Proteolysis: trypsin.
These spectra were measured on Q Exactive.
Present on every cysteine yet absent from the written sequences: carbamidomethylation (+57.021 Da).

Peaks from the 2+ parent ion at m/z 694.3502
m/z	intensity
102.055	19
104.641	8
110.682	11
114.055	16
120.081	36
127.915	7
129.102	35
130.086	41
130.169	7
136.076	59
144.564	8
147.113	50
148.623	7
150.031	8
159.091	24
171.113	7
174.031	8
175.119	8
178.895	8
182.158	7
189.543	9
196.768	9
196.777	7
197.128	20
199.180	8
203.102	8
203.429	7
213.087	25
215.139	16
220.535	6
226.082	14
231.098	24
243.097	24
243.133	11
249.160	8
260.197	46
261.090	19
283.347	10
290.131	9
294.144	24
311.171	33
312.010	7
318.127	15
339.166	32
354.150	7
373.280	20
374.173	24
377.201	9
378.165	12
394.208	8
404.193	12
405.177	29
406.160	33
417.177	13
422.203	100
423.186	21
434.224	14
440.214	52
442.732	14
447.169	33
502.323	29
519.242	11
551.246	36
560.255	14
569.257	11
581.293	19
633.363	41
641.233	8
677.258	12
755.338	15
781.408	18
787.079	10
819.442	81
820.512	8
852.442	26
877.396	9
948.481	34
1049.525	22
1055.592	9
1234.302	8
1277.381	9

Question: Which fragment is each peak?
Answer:
mz,ion
147.11,y1 +K
260.20,y2 +L
373.28,y3 +I
502.32,y4 +E
633.36,y5 +M
819.44,y6 +W
948.48,y7 +E
1049.53,y8 +T
226.08,b2 +(pyro)-QN
339.17,b3 +L
440.21,b4 +T
569.26,b5 +E
755.34,b6 +W
129.10,y1-H2O
130.09,y1-NH3
422.20,b4-H2O
423.19,b4-NH3
551.25,b5-H2O
311.17,a3
197.13,int(LT-H2O)
203.10,int(TE-CO)
213.09,int(TE-H2O)
215.14,int(LT)
231.10,int(TE)
243.13,int(EI)
261.09,int(ME)
290.13,int(WM-CO)
318.13,int(WM)
374.17,int(MEI)
417.18,int(TEW)
447.17,int(EWM)
560.26,int(WMEI)
102.06,immonium E
159.09,immonium W

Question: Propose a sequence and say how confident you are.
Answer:
1. (pyro)-QNLTEWMEILK	99%

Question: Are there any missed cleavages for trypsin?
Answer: No missed sites.